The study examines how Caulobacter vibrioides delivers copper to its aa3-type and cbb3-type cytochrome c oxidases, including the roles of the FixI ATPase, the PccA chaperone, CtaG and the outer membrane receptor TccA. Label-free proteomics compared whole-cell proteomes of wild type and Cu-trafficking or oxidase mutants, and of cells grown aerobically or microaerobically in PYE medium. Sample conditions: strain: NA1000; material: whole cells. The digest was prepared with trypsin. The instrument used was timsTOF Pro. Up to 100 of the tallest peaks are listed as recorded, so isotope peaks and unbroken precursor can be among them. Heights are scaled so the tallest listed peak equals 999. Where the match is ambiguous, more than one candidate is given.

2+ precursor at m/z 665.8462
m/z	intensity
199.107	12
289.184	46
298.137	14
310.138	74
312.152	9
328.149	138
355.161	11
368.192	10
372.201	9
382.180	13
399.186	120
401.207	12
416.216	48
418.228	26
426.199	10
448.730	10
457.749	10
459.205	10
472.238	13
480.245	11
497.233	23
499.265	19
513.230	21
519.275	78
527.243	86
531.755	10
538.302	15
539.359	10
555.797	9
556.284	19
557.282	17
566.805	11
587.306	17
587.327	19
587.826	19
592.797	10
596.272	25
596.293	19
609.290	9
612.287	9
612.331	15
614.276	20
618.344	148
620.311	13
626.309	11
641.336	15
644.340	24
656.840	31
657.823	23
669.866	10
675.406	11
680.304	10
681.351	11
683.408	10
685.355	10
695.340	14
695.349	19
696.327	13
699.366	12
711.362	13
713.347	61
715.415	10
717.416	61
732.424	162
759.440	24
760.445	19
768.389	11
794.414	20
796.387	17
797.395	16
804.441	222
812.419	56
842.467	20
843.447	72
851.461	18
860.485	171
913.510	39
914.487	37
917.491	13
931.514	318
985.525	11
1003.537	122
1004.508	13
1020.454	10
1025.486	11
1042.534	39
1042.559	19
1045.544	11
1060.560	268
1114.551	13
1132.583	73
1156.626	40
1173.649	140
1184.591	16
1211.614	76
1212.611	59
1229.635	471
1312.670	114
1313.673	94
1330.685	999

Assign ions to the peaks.
b2 199.107
y3 289.184
int(PEA) 298.137
b3-H2O 310.138
b3 328.149
b4 399.186
y4-NH3 401.207
y4 418.228
int(PEAQ) 426.199
y9-H2O++ 457.749
int(PEAQS) 513.230
y5 519.275
b5 527.243
b6-H2O 596.272
b6 614.276
y6 618.344
precursor-H2O++ 656.840
a7 685.355
b7-H2O 695.340
b7-NH3 696.327
b7 713.347
y7 717.416
y8 804.441
b8 812.419
y9-H2O 914.487
y10-H2O 985.525
y10 1003.537
b10-NH3 1025.486
y11 1132.583
b12 1184.591
y12-H2O 1211.614
y12-H2O 13C 1212.611
y12 1229.635
precursor 1330.685

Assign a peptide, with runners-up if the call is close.
TPEAQSVVTEAAK (confidence 0.99)